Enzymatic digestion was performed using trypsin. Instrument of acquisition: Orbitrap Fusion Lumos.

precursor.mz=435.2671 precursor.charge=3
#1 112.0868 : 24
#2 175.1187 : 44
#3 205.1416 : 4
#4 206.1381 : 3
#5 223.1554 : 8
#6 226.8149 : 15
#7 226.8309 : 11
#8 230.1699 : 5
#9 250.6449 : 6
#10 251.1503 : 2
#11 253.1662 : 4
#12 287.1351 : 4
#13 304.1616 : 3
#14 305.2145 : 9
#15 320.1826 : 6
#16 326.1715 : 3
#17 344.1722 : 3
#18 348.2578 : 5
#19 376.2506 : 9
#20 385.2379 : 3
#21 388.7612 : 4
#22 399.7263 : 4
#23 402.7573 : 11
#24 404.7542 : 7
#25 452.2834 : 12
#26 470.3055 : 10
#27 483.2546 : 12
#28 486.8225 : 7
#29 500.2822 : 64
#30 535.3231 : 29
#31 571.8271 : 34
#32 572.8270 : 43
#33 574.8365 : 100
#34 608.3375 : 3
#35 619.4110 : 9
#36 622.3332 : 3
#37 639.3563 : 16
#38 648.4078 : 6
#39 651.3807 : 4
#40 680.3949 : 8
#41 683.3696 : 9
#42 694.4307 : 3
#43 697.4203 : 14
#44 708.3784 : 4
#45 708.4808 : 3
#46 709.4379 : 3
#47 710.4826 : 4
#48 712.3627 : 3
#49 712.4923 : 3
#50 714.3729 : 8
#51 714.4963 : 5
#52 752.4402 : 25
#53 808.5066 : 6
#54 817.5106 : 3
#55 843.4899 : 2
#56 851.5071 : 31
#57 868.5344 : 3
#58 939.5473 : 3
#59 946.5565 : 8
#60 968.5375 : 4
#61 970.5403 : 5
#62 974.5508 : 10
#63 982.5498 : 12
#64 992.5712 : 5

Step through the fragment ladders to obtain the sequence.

The neutral mass is 1302.779 Da for the 3+ precursor at m/z 435.2671.

y fragments, read from the C-terminus, starting with one water and one proton (19.018):
y1 175.1187: +156.1009 = R
y2 304.1616: +129.0429 = E
y4 500.2822: +196.1206 = a mass that would fit P + V
y? 868.5344: +368.2522 = a gap of unknown composition
Subtracting the last y ion from MH+: 435.25 = M with the terminal +304.21

b ladder as read from the N-terminus, with a proton (1.007) as the base:
b2 535.3231: +534.3158 = a mass that would fit E + T, or M + V, after taking off the terminal +304.21
b3 648.4078: +113.0847 = L/I

The complement of y 868.5344 lies 99.06 from b 535.3231: V
The complement of y 500.2822 lies 156.10 from b 648.4078: R

Putting the steps together: (+304.21)-MVLR[196.1206 Da]ER. This is not a full sequence. Each L may be isoleucine.

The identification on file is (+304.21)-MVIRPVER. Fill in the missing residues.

196.1206 Da is PV, whose residues add up to 196.121.
Whole peptide: calculated 1302.777 Da, measured 1302.779.

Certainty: high, 99%
Ion assignments:
m/z 112.0868: R-NH3 immonium
m/z 175.1187: y1
m/z 250.6449: y4++
m/z 287.1351: y2-NH3
m/z 304.1616: y2
m/z 305.2145: intact tag
m/z 320.1826: y5-NH3++
m/z 326.1715: internal PVE
m/z 385.2379: y6++
m/z 402.7573: b4++
m/z 483.2546: y4-NH3
m/z 500.2822: y4
m/z 535.3231: b2
m/z 639.3563: y5-NH3
m/z 648.4078: b3
m/z 752.4402: y6-NH3
m/z 851.5071: y7-NH3
m/z 868.5344: y7